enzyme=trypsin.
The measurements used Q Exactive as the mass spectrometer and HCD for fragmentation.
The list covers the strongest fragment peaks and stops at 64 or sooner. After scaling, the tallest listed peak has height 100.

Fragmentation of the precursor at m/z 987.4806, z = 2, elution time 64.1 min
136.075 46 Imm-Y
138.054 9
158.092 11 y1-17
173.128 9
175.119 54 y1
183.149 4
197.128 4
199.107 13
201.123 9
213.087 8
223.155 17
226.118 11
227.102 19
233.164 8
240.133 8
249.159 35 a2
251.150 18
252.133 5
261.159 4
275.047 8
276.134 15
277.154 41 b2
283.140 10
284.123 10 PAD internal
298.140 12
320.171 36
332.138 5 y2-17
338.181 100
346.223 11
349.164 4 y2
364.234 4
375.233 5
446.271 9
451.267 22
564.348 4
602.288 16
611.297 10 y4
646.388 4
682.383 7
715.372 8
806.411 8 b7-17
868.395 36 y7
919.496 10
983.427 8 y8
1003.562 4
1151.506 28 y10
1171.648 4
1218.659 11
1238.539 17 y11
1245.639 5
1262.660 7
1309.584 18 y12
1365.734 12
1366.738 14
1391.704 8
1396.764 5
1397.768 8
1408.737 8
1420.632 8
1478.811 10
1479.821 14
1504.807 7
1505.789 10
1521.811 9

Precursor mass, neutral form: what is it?
It is 1972.947 Da, since (m/z − 1.00728) × 2 gives that value.

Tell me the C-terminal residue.
Arginine (R)

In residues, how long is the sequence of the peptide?
Its length is 17 residues.

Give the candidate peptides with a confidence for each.
1. LYIFQASPADAGEYVC(+71.04)R, probability 90%

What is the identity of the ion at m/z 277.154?
The annotation at m/z 277.154 is b2, which stands for the first 2 residues (LY), charge 1+.